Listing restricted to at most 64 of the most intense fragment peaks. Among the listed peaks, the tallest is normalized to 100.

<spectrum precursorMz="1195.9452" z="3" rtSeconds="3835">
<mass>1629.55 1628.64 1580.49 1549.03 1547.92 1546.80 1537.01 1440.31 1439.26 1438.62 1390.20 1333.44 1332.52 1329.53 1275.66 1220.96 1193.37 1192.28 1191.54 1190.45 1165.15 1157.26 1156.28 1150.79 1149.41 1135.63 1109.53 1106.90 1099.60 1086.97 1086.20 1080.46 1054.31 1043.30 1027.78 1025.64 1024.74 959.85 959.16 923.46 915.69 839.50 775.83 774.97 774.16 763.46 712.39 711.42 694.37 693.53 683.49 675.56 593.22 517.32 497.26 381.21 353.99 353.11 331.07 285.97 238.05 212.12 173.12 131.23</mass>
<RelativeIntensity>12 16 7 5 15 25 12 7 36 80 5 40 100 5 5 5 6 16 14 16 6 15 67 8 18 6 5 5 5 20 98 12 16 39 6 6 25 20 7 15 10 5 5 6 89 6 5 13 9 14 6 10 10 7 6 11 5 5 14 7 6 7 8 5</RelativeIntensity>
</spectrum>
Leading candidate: ATGTPSPVPDPALAPEPGTPADPTASPPTRRPPGEIA (confidence 90%)
Molecular formula: C157H249N43O53
Bonds covered: 10 of 36
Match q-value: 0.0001
Protein's organism: Methylorubrum extorquens
Stretches of unproven order: A1-T2, G3-T4, P5-S6, P7-V8, P11-A14, P15-E16, P17-T19, P20-D22, P23-A37
Ion assignments: 1546.80 is y15; 774.16 is y15++; 915.69 is y18++; 1043.30 is y21++; 1156.28 is y23++; 1332.52 is y27++; 1390.20 is y28++; 1438.62 is y29++; 959.16 is y29+++; 1024.74 is y31+++; 1628.64 is y33++; 1086.20 is y33+++; 173.12 is b2; 331.07 is b4; 711.42 is b8; 923.46 is b10; 1275.66 is b14; 212.12 is b3-H2O; 497.26 is b6-H2O; 693.53 is b8-H2O; 712.39 is b8 M+1; 1547.92 is y15 M+1

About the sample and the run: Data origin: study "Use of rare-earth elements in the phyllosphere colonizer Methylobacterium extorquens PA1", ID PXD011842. Sample: Methylorubrum extorquens PA1. The sample: strain: PA1; material: bacterial cells. Proteolysis was carried out with trypsin. MS/MS on Orbitrap Fusion, fragmentation by HCD. Low-resolution MS/MS; allow 0.5 m/z on fragment masses.